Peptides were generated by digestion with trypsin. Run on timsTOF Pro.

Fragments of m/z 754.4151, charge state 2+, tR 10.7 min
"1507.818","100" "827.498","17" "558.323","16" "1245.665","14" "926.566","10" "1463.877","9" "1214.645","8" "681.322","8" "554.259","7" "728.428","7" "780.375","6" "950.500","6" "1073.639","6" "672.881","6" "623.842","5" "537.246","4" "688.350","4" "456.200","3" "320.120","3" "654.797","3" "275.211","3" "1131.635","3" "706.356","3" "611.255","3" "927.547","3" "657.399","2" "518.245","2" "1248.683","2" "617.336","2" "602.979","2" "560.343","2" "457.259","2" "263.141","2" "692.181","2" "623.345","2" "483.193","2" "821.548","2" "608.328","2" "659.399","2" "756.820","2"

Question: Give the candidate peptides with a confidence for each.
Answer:
#1 YVDGFVVAVPADKK	0.99

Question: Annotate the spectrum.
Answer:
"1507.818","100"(p) "827.498","17"(y8) "558.323","16"(y5) "1245.665","14"(y12) "926.566","10"(y9) "1463.877","9"(n/a) "1214.645","8"(n/a) "681.322","8"(b6) "554.259","7"(n/a) "728.428","7"(y7) "780.375","6"(n/a) "950.500","6"(b9) "1073.639","6"(y10) "672.881","6"(y13 2+) "623.842","5"(n/a) "537.246","4"(n/a) "688.350","4"(n/a) "456.200","3"(n/a) "320.120","3"(n/a) "654.797","3"(n/a) "275.211","3"(y2) "1131.635","3"(n/a) "706.356","3"(n/a) "611.255","3"(n/a) "927.547","3"(n/a) "657.399","2"(y6) "518.245","2"(n/a) "1248.683","2"(n/a) "617.336","2"(n/a) "602.979","2"(n/a) "560.343","2"(n/a) "457.259","2"(n/a) "263.141","2"(b2) "692.181","2"(n/a) "623.345","2"(y12 2+) "483.193","2"(n/a) "821.548","2"(n/a) "608.328","2"(n/a) "659.399","2"(n/a) "756.820","2"(n/a)

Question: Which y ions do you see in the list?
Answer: y2, y5, y6, y7, y8, y9, y10, y12 and y13.

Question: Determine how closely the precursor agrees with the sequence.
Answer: Calculated m/z: 754.4114; error: +4.9 ppm.

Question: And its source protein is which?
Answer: Uncharacterized protein YbaA (ybaA, P0AAQ8), residues 3 to 16.